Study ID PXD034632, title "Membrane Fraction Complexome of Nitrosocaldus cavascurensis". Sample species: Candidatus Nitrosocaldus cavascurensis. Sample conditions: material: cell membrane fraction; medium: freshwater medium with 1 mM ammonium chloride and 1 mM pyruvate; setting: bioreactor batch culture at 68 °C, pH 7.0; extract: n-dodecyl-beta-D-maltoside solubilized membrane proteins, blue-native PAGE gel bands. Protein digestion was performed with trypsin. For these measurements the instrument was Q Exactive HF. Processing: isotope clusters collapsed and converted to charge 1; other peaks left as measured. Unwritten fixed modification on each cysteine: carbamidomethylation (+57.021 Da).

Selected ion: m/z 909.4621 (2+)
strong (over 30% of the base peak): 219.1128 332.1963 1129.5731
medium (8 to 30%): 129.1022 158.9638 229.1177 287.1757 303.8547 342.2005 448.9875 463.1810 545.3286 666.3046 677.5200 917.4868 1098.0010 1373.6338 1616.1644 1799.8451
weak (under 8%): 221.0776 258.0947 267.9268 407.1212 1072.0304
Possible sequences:
1. FAILDEPDSGLDIDAVK (90%)
Mods: none
Monoisotopic mass: 1816.9095 Da
Error: +0.1 ppm
Share of listed intensity explained: 65%
Bond coverage: 6 of 16
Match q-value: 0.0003
Organism: Candidatus Nitrosocaldus
Precursor neutral mass: 1816.910 Da
Stretches of unproven order: F1-A2, D5-E6, P7-D8, S9-D12, I13-K17
Fragment ions: 545.3286 y5, 917.4868 y9, 1129.5731 y11, 1373.6338 y13, 219.1128 b2, 332.1963 b3, 129.1022 y1-H2O, 229.1177 int(LD), 342.2005 int(ILD)